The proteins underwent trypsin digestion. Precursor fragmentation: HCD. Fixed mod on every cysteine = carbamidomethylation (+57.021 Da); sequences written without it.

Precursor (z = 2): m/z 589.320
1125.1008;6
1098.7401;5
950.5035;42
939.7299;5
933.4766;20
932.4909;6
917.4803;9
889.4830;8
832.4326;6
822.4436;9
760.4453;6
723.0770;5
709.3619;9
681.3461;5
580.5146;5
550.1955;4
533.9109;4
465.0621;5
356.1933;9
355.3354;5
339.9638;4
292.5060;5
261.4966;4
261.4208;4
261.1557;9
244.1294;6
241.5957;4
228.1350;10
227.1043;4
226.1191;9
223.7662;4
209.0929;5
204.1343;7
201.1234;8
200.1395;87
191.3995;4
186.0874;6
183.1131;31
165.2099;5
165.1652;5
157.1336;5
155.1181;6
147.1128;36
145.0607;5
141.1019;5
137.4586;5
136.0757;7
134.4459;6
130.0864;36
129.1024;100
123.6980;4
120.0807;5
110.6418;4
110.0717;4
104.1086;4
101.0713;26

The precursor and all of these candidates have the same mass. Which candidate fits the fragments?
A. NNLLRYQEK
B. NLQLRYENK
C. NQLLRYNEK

It is B, NLQLRYENK.

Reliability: 0.99
Peak assignments:
  147.1128 y1
  261.1557 y2
  709.3619 y5
  822.4436 y6
  950.5035 y7
  228.1350 b2
  356.1933 b3
  917.4803 b7
  129.1024 y1-H2O
  130.0864 y1-NH3
  244.1294 y2-NH3
  932.4909 y7-H2O
  933.4766 y7-NH3
  200.1395 a2
  889.4830 a7
  101.0713 Imm-Q
  136.0757 Imm-Y